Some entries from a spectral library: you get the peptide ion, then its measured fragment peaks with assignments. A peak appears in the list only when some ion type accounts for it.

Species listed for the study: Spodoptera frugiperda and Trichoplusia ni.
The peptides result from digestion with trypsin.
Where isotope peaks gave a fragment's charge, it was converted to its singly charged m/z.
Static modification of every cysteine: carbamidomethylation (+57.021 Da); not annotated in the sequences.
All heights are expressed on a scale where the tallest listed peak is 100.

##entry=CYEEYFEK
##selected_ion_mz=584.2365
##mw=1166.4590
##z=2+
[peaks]
120.0809: 50 (immonium F)
129.1022: 39 (y1-H2O)
130.0862: 26 (y1-NH3)
133.0429: 42 (a1)
136.0756: 75 (immonium Y)
147.1126: 39 (y1)
258.1446: 28 (y2-H2O)
259.0920: 20 (internal-EE)
265.1180: 7 (internal-YE-CO)
276.1545: 22 (y2)
277.1181: 11 (internal-FE)
283.1437: 11 (internal-YF-CO)
293.1135: 14 (internal-YE)
296.1058: 100 (a2)
311.1398: 8 (internal-YF)
324.1006: 12 (b2)
404.1447: 11 (internal-YEE-H2O)
422.1559: 18 (internal-YEE)
423.2226: 26 (y3)
453.1434: 8 (b3)
586.2865: 18 (y4)
715.3291: 13 (y5)
826.3580: 9 (y6-H2O)
844.3690: 19 (y6)
1007.4318: 7 (y7)
Certainty: high, 99%

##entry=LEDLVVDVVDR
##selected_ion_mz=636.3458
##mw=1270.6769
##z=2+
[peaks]
175.1190: 81 (y1)
185.1649: 11 (internal-LV-CO)
201.1232: 19 (internal-DL-CO)
213.1596: 10 (internal-LV)
215.1389: 69 (a2)
229.1170: 17 (internal-DL)
243.1337: 48 (b2)
245.0763: 12 (internal-ED)
273.1179: 8 (y2-NH3)
314.1710: 15 (internal-VVD)
328.1872: 17 (internal-DLV)
358.1606: 100 (b3)
389.2144: 7 (y3)
443.2520: 15 (a4)
471.2470: 11 (b4)
488.2829: 57 (y4)
603.3099: 36 (y5)
702.3776: 97 (y6)
801.4455: 70 (y7)
914.5300: 26 (y8)
1029.5560: 70 (y9)
1158.6075: 12 (y10)
Certainty: high, 99%

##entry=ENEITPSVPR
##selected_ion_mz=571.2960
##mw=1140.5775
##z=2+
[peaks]
175.1190: 9 (y1)
197.1284: 7 (internal-VP)
215.1389: 25 (internal-IT)
216.0979: 4 (a2)
226.0821: 29 (b2-H2O)
227.0658: 4 (b2-NH3)
243.1338: 13 (internal-EI)
244.0928: 19 (b2)
255.1449: 20 (y2-NH3)
272.1716: 22 (y2)
355.1241: 26 (b3-H2O)
373.1349: 15 (b3)
458.2740: 7 (y4)
555.3247: 100 (y5)
569.2547: 5 (b5-H2O)
656.3718: 63 (y6)
769.4557: 26 (y7)
898.4982: 17 (y8)
Certainty: high, 99%

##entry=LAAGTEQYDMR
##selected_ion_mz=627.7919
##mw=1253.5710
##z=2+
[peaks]
136.0757: 17 (immonium Y)
157.1336: 64 (a2)
175.1190: 41 (y1)
185.1285: 72 (b2)
306.1593: 100 (y2)
421.1861: 10 (y3)
584.2486: 19 (y4)
712.3059: 33 (y5)
841.3491: 23 (y6)
942.3976: 14 (y7)
981.4064: 13 (y8-H2O)
999.4175: 41 (y8)
1052.4442: 11 (y9-H2O)
1070.4568: 47 (y9)
1141.4916: 14 (y10)
Certainty: high, 99%